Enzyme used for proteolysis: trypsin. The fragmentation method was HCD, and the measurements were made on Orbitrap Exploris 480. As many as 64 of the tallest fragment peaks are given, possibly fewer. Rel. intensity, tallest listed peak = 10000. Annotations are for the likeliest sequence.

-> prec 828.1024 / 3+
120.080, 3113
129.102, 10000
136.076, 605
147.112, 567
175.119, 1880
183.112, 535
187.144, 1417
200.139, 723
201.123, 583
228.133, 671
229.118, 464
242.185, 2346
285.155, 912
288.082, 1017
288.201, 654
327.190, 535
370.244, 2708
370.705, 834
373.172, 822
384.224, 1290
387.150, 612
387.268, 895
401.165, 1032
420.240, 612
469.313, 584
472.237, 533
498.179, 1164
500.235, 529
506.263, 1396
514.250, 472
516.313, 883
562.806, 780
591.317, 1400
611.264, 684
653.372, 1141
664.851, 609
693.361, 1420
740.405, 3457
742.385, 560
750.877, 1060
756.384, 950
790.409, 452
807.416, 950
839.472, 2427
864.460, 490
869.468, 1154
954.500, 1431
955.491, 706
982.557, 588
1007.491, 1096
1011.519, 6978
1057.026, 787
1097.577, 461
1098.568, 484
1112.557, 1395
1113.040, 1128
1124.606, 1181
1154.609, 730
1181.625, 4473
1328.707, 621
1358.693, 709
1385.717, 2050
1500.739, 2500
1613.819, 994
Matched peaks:
y1 +R	175.12
y2 +I	288.20
y3 +V	387.27
y4 +E	516.31
y5 +H	653.37
y5 2+	327.19
y6 +S	740.41
y6 2+	370.71
y7 +V	839.47
y7 2+	420.24
y8 +D	954.50
y9 +G	1011.52
y9 2+	506.26
y10 +L	1124.61
y10 2+	562.81
y11 +G	1181.63
y11 2+	591.32
y12 2+ +F	664.85
y13 +G	1385.72
y13 2+	693.36
y14 +D	1500.74
y14 2+	750.88
y15 +I	1613.82
y15 2+	807.42
y19 2+	1007.49
y20 2+ +V	1057.03
y22 3+ +KQ	790.41
b2 +IK	242.19
b3 +Q	370.24
b4 +V	469.31
b7 +GDD	756.38
b8 +I	869.47
b9 +I	982.56
b10 +D	1097.58
b11 +G	1154.61
b13 +FG	1358.69
y21-NH3 2+	1112.56
int(QV-CO)	200.14
int(DI-CO)	201.12
int(QV)	228.13
int(DI)	229.12
int(QVG)	285.16
int(GDD)	288.08
int(VGDD)	387.15
int(GDDI)	401.17
immonium F	120.08
First choice: IKQVGDDIIDGFGLGDVSHEVIR
P(correct): 99%
PTMs: none
Molecular formula: C109H176N30O36
Explained intensity: 74%
Cleavages seen: 20 of 22
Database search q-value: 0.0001